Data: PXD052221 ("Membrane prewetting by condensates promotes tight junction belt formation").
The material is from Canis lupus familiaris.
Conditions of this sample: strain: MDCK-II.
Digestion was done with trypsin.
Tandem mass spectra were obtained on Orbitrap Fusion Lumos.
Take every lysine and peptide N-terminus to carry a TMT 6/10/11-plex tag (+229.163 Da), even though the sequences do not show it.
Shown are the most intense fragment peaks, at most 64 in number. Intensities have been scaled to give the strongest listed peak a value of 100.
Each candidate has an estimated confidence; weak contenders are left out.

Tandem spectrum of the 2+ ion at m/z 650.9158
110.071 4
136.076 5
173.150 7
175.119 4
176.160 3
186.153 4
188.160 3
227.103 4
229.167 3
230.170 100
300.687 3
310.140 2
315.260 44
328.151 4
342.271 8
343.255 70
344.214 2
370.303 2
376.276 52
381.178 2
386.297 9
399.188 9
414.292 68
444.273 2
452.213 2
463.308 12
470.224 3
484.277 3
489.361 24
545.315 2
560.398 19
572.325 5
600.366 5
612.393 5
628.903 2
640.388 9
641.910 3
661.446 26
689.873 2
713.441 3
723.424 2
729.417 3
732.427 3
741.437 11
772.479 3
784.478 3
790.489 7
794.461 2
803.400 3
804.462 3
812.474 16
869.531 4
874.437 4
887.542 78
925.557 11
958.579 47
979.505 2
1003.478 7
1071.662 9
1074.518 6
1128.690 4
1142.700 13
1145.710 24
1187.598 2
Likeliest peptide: IAPETAIK (0.65); IAPETALK (0.35)
Neutral mass: 1299.817 Da
Ions assigned (best match): 227.103 is int. PE, 230.170 is whole tag, 310.140 is int. PET-H2O, 315.260 is a1+, 328.151 is int. PET, 343.255 is b1+, 376.276 is y1+, 386.297 is a2+, 399.188 is int. APET, 414.292 is b2+, 444.273 is y6++, 489.361 is y2+, 560.398 is y3+, 612.393 is a4+, 640.388 is b4+, 641.910 is prec-H2O++, 661.446 is y4+, 713.441 is a5+, 723.424 is b5-H2O+, 741.437 is b5+, 772.479 is y5-H2O+, 784.478 is a6+, 790.489 is y5+, 794.461 is b6-H2O+, 812.474 is b6+, 869.531 is y6-H2O+, 887.542 is y6+, 925.557 is b7+, 958.579 is y7+